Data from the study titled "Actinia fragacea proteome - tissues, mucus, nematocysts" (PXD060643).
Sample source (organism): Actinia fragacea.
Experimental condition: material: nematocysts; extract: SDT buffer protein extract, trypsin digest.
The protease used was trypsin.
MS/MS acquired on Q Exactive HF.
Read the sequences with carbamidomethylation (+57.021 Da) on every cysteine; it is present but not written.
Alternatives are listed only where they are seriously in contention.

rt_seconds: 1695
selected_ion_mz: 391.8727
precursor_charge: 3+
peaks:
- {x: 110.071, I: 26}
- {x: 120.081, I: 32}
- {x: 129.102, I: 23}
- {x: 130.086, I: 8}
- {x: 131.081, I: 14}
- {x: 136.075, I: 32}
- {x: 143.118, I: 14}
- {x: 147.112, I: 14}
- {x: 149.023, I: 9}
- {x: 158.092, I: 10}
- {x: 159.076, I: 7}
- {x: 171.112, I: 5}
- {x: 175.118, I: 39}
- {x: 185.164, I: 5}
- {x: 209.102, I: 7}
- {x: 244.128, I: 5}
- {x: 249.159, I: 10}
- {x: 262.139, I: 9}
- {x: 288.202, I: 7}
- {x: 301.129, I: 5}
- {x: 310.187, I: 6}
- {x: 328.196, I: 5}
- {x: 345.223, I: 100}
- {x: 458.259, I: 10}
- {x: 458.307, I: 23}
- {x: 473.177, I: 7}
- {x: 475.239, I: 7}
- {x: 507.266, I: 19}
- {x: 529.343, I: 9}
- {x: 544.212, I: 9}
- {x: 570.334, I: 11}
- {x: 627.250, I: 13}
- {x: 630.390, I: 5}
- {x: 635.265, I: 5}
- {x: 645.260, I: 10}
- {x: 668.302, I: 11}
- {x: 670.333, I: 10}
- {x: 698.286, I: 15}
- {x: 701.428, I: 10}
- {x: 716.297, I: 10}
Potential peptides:
  DGYHATAIGIR [confident]
Formula: C51H80N16O16 | Intensity explained: 63% | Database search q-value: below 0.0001 | Order taken from the database: D1-H4
Peak annotations: immonium H (110.071); immonium Y (136.075); internal IG-CO (143.118); y1-NH3 (158.092); internal IG (171.112); y1 (175.118); internal HA (209.102); internal ATA (244.128); y2 (288.202); internal YH (301.129); y3-NH3 (328.196); y3 (345.223); y4 (458.307); b4 (473.177); y5 (529.343); b5 (544.212); b6-H2O (627.250); y6 (630.390); b6 (645.260); b7-H2O (698.286); y7 (701.428); b7 (716.297)